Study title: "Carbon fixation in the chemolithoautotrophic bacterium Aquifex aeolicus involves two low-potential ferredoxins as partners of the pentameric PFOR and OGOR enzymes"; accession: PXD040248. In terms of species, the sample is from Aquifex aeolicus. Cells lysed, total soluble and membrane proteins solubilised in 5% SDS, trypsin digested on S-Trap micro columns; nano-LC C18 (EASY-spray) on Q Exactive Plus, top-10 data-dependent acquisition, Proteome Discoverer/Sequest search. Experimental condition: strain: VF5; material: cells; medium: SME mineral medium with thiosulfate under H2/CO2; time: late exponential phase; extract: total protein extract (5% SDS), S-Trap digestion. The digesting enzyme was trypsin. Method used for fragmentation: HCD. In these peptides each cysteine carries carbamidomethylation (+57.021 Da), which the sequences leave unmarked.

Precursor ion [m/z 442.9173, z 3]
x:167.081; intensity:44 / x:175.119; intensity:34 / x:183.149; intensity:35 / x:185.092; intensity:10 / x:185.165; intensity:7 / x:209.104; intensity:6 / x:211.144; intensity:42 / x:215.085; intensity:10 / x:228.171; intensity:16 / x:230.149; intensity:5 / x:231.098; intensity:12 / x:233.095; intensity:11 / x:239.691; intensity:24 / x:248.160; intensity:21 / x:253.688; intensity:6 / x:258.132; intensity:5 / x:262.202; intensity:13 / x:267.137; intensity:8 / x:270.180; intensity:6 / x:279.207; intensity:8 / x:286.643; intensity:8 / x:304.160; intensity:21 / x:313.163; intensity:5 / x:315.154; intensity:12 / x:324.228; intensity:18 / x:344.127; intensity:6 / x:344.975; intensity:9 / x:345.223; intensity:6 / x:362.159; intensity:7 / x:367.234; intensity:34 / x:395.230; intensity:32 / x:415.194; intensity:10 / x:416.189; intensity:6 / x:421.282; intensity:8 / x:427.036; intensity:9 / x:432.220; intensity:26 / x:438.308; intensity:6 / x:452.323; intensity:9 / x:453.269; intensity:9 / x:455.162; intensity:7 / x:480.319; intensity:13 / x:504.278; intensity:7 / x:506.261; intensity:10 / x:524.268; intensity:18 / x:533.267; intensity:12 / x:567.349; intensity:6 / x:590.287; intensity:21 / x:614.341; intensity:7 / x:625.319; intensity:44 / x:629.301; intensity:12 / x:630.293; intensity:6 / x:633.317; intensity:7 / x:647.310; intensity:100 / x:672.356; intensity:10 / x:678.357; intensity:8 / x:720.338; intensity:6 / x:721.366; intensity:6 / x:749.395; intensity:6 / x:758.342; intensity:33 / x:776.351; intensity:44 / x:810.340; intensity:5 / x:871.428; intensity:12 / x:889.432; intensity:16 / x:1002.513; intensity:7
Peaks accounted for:
175.12 → y(1)
211.14 → b(2)-NH3
228.17 → b(2)
258.13 → y(4)-H2O^2
267.14 → y(4)^2
286.64 → y(5)-H2O^2
304.16 → y(2)
315.15 → y(6)-H2O^2
324.23 → int. PLI
415.19 → y(3)-NH3
421.28 → b(4)-NH3
432.22 → y(3)
438.31 → b(4)
452.32 → int. KPLI
453.27 → int. PLIE
533.27 → y(4)
590.29 → y(5)
614.34 → y(11)^2
629.30 → y(6)-H2O
630.29 → y(6)-NH3
647.31 → y(6)
758.34 → y(7)-H2O
776.35 → y(7)
871.43 → y(8)-H2O
889.43 → y(8)
1002.51 → y(9)
Sequences that fit:
#1 VKPLIEGGTQER | 99%
Mods: none
Precursor error: -0.2 ppm
Matched intensity: 51%
Backbone bonds with an ion: 11 of 11
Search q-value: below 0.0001
From protein: cysteine desulfurase (nifS2, O66947)
Organism: Aquifex aeolicus
Precursor neutral mass: 1325.730 Da
Stretches of unproven order: none